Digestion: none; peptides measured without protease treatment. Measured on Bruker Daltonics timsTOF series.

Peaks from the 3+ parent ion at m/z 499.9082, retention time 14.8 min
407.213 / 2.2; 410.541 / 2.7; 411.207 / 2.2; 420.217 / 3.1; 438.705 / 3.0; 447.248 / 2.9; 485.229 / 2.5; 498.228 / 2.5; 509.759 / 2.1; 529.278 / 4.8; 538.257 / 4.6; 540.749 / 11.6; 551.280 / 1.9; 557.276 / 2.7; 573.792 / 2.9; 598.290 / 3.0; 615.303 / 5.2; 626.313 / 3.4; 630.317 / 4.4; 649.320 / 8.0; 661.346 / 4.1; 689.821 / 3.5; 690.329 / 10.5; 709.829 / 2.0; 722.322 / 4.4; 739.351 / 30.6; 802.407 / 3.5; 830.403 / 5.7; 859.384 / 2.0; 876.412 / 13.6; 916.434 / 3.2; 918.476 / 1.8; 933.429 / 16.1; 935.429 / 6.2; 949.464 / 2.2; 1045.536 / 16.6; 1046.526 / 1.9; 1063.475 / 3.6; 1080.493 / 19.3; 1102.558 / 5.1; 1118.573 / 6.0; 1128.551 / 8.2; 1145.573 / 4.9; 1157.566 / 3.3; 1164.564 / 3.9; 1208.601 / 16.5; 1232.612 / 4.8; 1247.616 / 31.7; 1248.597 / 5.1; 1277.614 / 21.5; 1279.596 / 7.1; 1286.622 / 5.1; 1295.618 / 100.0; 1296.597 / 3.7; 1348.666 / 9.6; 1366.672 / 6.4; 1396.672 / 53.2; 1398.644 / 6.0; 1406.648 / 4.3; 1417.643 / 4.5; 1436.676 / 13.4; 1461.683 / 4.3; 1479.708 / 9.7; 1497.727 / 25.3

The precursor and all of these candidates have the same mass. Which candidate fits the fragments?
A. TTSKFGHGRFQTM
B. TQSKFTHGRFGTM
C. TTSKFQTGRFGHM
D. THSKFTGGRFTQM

A = TTSKFGHGRFQTM. Series b and y, matched ions: 11 for A, 4 for B, 7 for C and 4 for D.

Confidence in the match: secure, 99%
Fragment assignments: int SKFG = 420.217 | y7^2 = 438.705 | y9^2 = 540.749 | b10-18^2 = 551.280 | b11-18^2 = 615.303 | y12-18^2 = 689.821 | y12-17^2 = 690.329 | y6-17 = 722.322 | y6 = 739.351 | y7-17 = 859.384 | y7 = 876.412 | y8 = 933.429 | y9-17 = 1063.475 | y9 = 1080.493 | y10 = 1208.601 | b11 = 1247.616 | y11-18 = 1277.614 | y11 = 1295.618 | b12 = 1348.666 | y12 = 1396.672 | parent = 1497.727